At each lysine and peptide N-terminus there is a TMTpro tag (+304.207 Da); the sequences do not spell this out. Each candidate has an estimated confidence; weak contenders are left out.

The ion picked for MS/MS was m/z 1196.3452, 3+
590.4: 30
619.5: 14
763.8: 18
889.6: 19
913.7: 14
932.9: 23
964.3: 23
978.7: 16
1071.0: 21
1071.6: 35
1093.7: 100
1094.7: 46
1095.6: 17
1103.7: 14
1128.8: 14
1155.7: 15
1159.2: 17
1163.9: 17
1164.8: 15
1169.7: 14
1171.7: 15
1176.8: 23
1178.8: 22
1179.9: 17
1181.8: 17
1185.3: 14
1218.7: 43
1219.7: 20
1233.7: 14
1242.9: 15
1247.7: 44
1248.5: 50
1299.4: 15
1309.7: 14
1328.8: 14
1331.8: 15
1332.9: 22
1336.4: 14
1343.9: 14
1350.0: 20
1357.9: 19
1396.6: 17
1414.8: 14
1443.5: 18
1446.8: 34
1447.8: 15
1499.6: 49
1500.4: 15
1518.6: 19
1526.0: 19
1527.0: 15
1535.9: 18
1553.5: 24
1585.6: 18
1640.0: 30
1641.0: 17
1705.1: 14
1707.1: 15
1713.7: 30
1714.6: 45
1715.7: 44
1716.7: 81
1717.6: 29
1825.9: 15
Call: LGDLWTLDIDTLTWNKPSLSGVAPLPR [0.99]
Modified residues: only the fixed ones
Elemental formula: C153[13C]14H266N36[15N]4O46
Error: +2.3 ppm
Bond coverage: 16 of 26
Taxon: Homo sapiens
Neutral mass: 3586.014 Da
Residues whose order the peaks leave open: G2-D3, L4-W5, T11-L12, P17-L19, S20-A23, P24-P26
Ion assignments:
590.4: 30 [b3]
619.5: 14 [?]
763.8: 18 [y12^2+]
889.6: 19 [b5]
913.7: 14 [y14^2+]
932.9: 23 [?]
964.3: 23 [y15^2+]
978.7: 16 [y10-H2O]
1071.0: 21 [?]
1071.6: 35 [?]
1093.7: 100 [y11]
1094.7: 46 [y11 isotope]
1095.6: 17 [?]
1103.7: 14 [b7]
1128.8: 14 [y18^2+]
1155.7: 15 [?]
1159.2: 17 [?]
1163.9: 17 [?]
1164.8: 15 [?]
1169.7: 14 [?]
1171.7: 15 [?]
1176.8: 23 [?]
1178.8: 22 [?]
1179.9: 17 [?]
1181.8: 17 [?]
1185.3: 14 [y19^2+]
1218.7: 43 [b8]
1219.7: 20 [b8 isotope]
1233.7: 14 [?]
1242.9: 15 [y20^2+]
1247.7: 44 [b16^2+]
1248.5: 50 [?]
1299.4: 15 [y21^2+]
1309.7: 14 [?]
1328.8: 14 [?]
1331.8: 15 [b9]
1332.9: 22 [?]
1336.4: 14 [?]
1343.9: 14 [?]
1350.0: 20 [y22^2+]
1357.9: 19 [?]
1396.6: 17 [b19^2+]
1414.8: 14 [?]
1443.5: 18 [?]
1446.8: 34 [b10]
1447.8: 15 [b10 isotope]
1499.6: 49 [y24^2+]
1500.4: 15 [?]
1518.6: 19 [?]
1526.0: 19 [y12]
1527.0: 15 [y12 isotope]
1535.9: 18 [?]
1553.5: 24 [b23^2+]
1585.6: 18 [y26^2+]
1640.0: 30 [y13]
1641.0: 17 [y13 isotope]
1705.1: 14 [?]
1707.1: 15 [b26^2+]
1713.7: 30 [?]
1714.6: 45 [?]
1715.7: 44 [?]
1716.7: 81 [?]
1717.6: 29 [?]
1825.9: 15 [?]

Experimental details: The sample comes from Homo sapiens. HEK293T cells were subjected to Torin1 treatment or withdrawal of single amino acids, and newly synthesized proteins were labelled with azidohomoalanine, enriched on streptavidin and quantified by TMTpro 16plex. Sample conditions: strain: HEK293T; material: cultured cells; extract: AHA-labelled newly synthesized proteins, streptavidin enrichment. Enzymatic digestion was performed using trypsin. Fragment spectra were generated by CID and measured on Orbitrap Fusion Lumos. Expect fragment mass errors of up to 0.5 m/z.